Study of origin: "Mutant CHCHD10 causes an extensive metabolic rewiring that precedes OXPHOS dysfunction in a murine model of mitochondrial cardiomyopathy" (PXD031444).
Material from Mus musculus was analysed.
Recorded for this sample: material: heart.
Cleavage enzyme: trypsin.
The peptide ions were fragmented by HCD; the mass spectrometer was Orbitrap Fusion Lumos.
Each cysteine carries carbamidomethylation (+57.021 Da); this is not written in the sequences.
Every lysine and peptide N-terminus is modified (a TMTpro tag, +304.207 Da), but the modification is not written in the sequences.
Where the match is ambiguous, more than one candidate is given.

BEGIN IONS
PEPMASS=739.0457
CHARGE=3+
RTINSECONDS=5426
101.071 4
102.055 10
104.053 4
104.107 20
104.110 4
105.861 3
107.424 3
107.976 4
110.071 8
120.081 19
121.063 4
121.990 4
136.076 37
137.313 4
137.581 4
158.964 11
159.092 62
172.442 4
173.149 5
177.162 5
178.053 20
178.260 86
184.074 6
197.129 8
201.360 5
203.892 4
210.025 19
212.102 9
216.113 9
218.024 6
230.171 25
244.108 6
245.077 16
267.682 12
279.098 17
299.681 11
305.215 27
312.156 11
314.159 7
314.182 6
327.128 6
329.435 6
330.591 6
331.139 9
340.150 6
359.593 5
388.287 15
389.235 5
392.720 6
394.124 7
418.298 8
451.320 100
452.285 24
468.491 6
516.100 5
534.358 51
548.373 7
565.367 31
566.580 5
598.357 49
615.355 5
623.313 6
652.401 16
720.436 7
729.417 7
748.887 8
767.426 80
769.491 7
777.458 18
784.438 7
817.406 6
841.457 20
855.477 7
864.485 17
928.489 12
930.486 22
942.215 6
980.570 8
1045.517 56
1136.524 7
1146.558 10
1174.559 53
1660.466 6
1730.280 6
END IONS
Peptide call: FLSDYDELSGWM[Oxidation]K 99%
Molecular formula: C89[13C]14H153N17[15N]4O30S; Calculated monoisotopic mass: 2214.1164 Da; Precursor mass error: -0.5 ppm; Matched intensity: 64%; Organism: Mus musculus; Precursor neutral mass: 2214.115 Da
Labelled peaks: 102.055: imm(E), 104.053: imm(M), 120.081: imm(F), 136.076: imm(Y), 159.092: imm(W), 216.113: int. GW-CO, 244.108: int. GW, 245.077: int. DE, 267.682: y2-CH4SO++, 279.098: int. DY, 299.681: y2++, 305.215: whole tag, 331.139: int. SGW, 392.720: y3++, 394.124: int. DYD, 451.320: y1, 452.285: b1, 534.358: y2-CH4SO, 565.367: b2, 598.357: y2, 652.401: b3, 720.436: y3-CH4SO, 767.426: b4, 777.458: y4-CH4SO, 784.438: y3, 841.457: y4, 864.485: y5-CH4SO, 928.489: y5, 930.486: b5, 1045.517: b6, 1146.558: a7, 1174.559: b7